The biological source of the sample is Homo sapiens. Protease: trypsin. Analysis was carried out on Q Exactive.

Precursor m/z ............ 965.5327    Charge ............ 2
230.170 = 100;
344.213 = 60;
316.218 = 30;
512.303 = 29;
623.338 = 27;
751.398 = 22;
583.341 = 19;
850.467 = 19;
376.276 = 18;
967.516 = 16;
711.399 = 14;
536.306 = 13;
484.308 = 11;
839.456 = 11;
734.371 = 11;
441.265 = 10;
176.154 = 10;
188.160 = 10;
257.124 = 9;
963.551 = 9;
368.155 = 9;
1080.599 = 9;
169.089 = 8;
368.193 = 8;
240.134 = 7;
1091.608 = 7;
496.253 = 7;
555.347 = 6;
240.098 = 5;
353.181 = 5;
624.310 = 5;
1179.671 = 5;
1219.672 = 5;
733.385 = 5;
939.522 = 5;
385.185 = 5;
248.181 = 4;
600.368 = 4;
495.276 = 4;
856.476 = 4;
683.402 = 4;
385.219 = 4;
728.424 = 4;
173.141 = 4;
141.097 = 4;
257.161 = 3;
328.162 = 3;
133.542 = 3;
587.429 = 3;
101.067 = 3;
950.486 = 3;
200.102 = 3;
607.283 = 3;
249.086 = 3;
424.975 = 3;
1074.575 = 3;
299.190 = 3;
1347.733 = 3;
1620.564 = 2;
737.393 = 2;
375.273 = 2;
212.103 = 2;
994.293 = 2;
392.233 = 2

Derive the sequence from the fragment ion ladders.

Precursor m/z = 965.5327, charge = 2+, neutral mass = 1929.051 Da.

The y-ion series, read from the C-terminus, with a start of 19.018 (water plus a proton):
y1 376.276: +357.258 = K(+229.16)
y2 536.306: +160.030 = C(+57.02)
y3 623.338: +87.032 = S
y4 751.398: +128.060 = Q
y5 850.467: +99.069 = V
y6 963.551: +113.084 = L/I
y7 1091.608: +128.057 = Q
y8 1219.672: +128.064 = Q
y9 1347.733: +128.061 = Q
Beyond the last y ion, up to the whole peptide (MH+): 582.33 = an open gap

b series | from N-terminus | start H+ (1.007):
b1 344.213: +343.206 = N with the terminal +229.16
b2 441.265: +97.052 = P
b3 512.303: +71.038 = A
b4 583.341: +71.038 = A
b5 711.399: +128.058 = Q
b6 839.456: +128.057 = Q
b7 967.516: +128.060 = Q
b8 1080.599: +113.083 = L/I
b9 1179.671: +99.072 = V

Calculated mass 1929.051 Da; matched peptide (tmt)-NPAAQQQLVQSC(cam)K(tmt). Note that the steps do not separate L from I.

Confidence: almost certain, 99%
What each peak is: {"200.102": "int(AQ)", "230.170": "tag ion", "240.134": "int(PAA)", "257.124": "int(QQ)", "316.218": "a1", "328.162": "int(AQQ)", "344.213": "b1", "368.193": "int(PAAQ)", "376.276": "y1", "385.185": "int(QQQ)", "441.265": "b2", "484.308": "a3", "495.276": "b3-NH3", "496.253": "int(PAAQQ)", "512.303": "b3", "536.306": "y2", "555.347": "a4", "583.341": "b4", "623.338": "y3", "624.310": "int(PAAQQQ)", "683.402": "a5", "711.399": "b5", "733.385": "y4-H2O", "734.371": "y4-NH3", "751.398": "y4", "839.456": "b6", "850.467": "y5", "939.522": "a7", "950.486": "b7-NH3", "963.551": "y6", "967.516": "b7", "1074.575": "y7-NH3", "1080.599": "b8", "1091.608": "y7", "1179.671": "b9", "1219.672": "y8", "1347.733": "y9"}